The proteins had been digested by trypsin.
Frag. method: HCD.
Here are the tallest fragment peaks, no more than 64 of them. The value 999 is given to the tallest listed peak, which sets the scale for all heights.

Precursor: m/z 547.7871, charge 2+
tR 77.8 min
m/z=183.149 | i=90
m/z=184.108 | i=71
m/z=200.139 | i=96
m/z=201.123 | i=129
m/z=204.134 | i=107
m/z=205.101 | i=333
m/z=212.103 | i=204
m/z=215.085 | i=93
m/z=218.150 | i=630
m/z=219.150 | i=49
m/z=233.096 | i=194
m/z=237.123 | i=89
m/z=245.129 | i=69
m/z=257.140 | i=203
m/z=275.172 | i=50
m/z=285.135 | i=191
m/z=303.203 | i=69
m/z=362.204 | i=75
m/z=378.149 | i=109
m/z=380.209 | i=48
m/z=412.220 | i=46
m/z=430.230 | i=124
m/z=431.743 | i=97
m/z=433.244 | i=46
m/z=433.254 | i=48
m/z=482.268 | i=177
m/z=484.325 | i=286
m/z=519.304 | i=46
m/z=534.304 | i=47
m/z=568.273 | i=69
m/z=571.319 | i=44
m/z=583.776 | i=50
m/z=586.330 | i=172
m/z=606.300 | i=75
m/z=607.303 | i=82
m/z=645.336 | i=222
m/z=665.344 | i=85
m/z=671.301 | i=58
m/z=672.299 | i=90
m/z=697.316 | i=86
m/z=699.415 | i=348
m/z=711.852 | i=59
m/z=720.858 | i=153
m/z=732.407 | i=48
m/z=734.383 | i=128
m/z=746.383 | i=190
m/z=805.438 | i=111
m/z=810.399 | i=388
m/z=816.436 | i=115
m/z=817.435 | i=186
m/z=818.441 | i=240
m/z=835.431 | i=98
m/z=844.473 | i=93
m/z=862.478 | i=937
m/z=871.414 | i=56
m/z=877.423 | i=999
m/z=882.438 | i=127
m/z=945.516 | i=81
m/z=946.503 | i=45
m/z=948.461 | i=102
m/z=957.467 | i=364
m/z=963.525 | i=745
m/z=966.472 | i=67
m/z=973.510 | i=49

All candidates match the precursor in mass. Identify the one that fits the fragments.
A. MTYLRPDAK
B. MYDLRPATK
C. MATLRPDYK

MTYLRPDAK (A).

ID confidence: very strong
Annotation: 218.15 [y2], 430.23 [y4], 586.33 [y5], 699.42 [y6], 862.48 [y7], 431.74 [y7²⁺], 963.53 [y8], 482.27 [y8²⁺], 233.10 [b2], 665.34 [b5], 877.42 [b7], 948.46 [b8], 200.14 [y2-H2O], 201.12 [y2-NH3], 412.22 [y4-H2O], 844.47 [y7-H2O], 945.52 [y8-H2O], 946.50 [y8-NH3], 215.09 [b2-H2O], 378.15 [b3-H2O], 205.10 [a2], 433.25 [internal-YLR], 534.30 [internal-TYLR]